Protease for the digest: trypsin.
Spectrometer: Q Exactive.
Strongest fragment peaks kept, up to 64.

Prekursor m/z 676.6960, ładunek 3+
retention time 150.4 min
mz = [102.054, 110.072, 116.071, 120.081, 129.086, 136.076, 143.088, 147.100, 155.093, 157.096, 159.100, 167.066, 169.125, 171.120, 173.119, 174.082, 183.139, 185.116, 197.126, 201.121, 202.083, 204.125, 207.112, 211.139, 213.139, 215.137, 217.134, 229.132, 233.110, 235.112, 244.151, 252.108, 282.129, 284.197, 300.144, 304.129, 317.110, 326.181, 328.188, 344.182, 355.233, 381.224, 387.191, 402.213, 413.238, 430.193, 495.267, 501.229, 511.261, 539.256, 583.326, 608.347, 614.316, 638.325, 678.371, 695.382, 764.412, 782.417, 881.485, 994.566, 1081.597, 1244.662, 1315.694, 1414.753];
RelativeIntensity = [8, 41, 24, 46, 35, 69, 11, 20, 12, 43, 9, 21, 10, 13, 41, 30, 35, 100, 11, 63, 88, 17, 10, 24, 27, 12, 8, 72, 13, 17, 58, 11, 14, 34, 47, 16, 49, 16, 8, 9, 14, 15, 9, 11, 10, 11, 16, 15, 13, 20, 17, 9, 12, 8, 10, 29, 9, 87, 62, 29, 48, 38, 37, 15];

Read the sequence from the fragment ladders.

The precursor at m/z 676.6960 with charge 3+ has a neutral mass of 2027.066 Da.

We read the y series from the C-terminus, starting from water plus a proton (19.018):
y ion 381.224: +362.206 = a gap, left open
y ion 495.267: +114.043 = N
y ion 608.347: +113.080 = L/I
y ion 695.382: +87.035 = S
y ion 782.417: +87.035 = S
y ion 881.485: +99.068 = V
y ion 994.566: +113.081 = L/I
y ion 1081.597: +87.031 = S
y ion 1244.662: +163.065 = Y
y ion 1315.694: +71.032 = A
y ion 1414.753: +99.059 = V
Between the last y ion and the whole peptide (MH+): 613.32 = a gap, left open

Starting from a proton (1.007), the b series reads from the N-terminus:
b2 202.083: +201.076 = a gap that fits N + S (order open)
b3 317.110: +115.027 = D
b4 430.193: +113.083 = L/I
b5 501.229: +71.036 = A
b6 614.316: +113.087 = L/I

The steps fix (201.076 Da)DLALVAYSLVSSLN(362.206 Da), where a mass stands for residues that they leave open. Leu and Ile weigh the same, so both are written L.

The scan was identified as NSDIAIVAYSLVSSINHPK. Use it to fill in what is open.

201.076 Da is NS, whose residues add up to 201.075.
362.206 Da is HPK, whose residues add up to 362.207.
The whole peptide comes to 2027.069 Da, against 2027.066 measured.

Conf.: 99%
Peaks accounted for: b2 (202.083), y7 (782.417), Imm-Y (136.076), y8 (881.485), b3 (317.110), y10 (1081.597), Imm-H (110.072), y11 (1244.662), y12 (1315.694), internal-AIV (284.197), y9 (994.566), y6 (695.382), y4 (495.267), y3 (381.224), b5 (501.229), y13 (1414.753), internal-AIVA (355.233), b6 (614.316), b4 (430.193), internal-DIAI (413.238), y7-H2O (764.412), y5 (608.347)